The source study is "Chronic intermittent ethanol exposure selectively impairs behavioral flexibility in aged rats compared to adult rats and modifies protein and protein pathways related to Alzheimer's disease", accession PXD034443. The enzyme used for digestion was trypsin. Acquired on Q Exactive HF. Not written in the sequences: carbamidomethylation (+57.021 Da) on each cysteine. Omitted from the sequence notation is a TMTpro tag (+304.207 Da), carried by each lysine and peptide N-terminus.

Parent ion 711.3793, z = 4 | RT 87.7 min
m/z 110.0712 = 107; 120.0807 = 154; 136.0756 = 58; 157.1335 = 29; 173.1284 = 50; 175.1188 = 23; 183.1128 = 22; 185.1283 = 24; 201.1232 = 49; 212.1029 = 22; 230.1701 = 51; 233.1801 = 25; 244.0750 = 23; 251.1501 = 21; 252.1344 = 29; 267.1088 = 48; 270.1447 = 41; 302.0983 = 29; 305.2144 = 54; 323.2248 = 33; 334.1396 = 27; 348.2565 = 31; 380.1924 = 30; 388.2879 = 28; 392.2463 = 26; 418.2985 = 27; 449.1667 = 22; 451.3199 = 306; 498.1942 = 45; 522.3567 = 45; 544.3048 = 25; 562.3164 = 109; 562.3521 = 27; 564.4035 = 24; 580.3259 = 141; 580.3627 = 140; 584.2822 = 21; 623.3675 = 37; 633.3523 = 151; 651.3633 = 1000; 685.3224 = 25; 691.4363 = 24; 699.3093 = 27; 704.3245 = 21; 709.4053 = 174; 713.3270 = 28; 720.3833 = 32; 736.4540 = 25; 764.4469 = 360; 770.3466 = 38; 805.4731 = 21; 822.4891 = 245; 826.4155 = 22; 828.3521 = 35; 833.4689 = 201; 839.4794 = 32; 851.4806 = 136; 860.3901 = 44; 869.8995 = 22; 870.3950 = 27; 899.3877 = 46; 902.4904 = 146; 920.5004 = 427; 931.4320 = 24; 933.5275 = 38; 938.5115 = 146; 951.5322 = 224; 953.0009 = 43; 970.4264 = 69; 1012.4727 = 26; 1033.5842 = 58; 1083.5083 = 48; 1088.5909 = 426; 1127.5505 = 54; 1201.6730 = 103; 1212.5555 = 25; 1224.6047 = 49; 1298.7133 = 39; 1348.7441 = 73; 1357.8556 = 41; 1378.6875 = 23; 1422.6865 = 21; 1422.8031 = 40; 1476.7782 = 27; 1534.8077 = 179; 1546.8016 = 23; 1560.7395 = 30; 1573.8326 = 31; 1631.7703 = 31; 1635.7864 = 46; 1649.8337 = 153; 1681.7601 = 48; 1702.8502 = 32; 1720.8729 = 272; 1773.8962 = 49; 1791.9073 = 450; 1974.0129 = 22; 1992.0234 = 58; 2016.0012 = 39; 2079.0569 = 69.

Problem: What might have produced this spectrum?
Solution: SSTAISSIAADGEFLHELEEK
Probability correct: 0.99

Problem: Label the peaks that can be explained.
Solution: 451.3199 (y1), 580.3627 (y2), 709.4053 (y3), 822.4891 (y4), 951.5322 (y5), 1088.5909 (y6), 1201.6730 (y7), 1348.7441 (y8), 1534.8077 (y10), 1649.8337 (y11), 1720.8729 (y12), 1791.9073 (y13), 953.0009 (y14^2), 1992.0234 (y15), 2079.0569 (y16), 392.2463 (b1), 580.3259 (b3), 651.3633 (b4), 764.4469 (b5), 851.4806 (b6), 938.5115 (b7), 562.3521 (y2-H2O), 933.5275 (y5-H2O), 1702.8502 (y12-H2O), 1773.8962 (y13-H2O), 1974.0129 (y15-H2O), 562.3164 (b3-H2O), 633.3523 (b4-H2O), 833.4689 (b6-H2O), 920.5004 (b7-H2O), 1033.5842 (b8-H2O), 623.3675 (a4), 736.4540 (a5), 157.1335 (internal AI-CO), 173.1284 (internal IS-CO), 183.1128 (internal IS-H2O), 185.1283 (internal AI), 201.1232 (internal IS), 251.1501 (internal LH), 267.1088 (internal HE), 302.0983 (internal DGE), 334.1396 (internal GEF), 380.1924 (internal LHE), 449.1667 (internal DGEF), 110.0712 (immonium H), 120.0807 (immonium F), 305.2144 (whole tag)

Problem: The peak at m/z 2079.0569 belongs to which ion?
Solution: Assignment for m/z 2079.0569: y16, i.e. the last 16 residues (SSIAADGEFLHELEEK), charge 1+.

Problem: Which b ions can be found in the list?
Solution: b1, b3, b4, b5, b6 and b7.

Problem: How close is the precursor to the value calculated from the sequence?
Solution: The theoretical value, m/z 711.3796, yields a relative error of -0.4 ppm.

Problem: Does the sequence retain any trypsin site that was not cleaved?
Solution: There are none.